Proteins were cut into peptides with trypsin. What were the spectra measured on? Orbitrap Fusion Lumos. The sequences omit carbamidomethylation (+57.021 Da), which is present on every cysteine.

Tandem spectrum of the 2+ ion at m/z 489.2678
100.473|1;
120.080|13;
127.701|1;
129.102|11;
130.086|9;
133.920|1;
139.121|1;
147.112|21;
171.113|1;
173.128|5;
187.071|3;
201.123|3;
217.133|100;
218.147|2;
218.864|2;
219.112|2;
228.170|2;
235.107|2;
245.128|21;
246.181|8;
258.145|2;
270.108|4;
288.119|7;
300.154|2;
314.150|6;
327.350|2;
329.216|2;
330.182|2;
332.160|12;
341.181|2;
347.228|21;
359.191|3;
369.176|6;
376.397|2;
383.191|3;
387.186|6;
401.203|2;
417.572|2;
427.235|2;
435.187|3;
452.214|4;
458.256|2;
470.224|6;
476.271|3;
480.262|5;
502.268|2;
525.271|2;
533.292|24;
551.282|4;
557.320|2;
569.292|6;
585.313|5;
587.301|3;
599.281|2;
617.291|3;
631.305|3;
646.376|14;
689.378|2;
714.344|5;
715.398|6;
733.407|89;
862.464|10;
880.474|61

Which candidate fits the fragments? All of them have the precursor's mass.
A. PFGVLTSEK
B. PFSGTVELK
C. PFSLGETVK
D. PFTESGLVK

Answer C: PFSLGETVK. Matched b and y ions stand at 4 for A, 6 for B, 12 for C and 5 for D.

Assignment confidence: 0.99
Ions assigned: y1 (147.112) | y2 (246.181) | y3 (347.228) | y4 (476.271) | y5 (533.292) | y6 (646.376) | y7 (733.407) | y8 (880.474) | b2 (245.128) | b3 (332.160) | b5 (502.268) | b6 (631.305) | y1-H2O (129.102) | y1-NH3 (130.086) | y2-H2O (228.170) | y3-H2O (329.216) | y4-H2O (458.256) | y5-H2O^2+ (258.145) | y7-H2O (715.398) | y8-H2O (862.464) | b3-H2O (314.150) | b4-H2O (427.235) | b7-H2O (714.344) | a2 (217.133) | prec-H2O^2+ (480.262) | int LG (171.113) | int SL-CO (173.128) | int GE (187.071) | int SL (201.123) | int FS (235.107) | int GET-H2O (270.108) | int GET (288.119) | int LGE (300.154) | int SLGE (387.186) | int LGET (401.203) | Imm-F (120.080)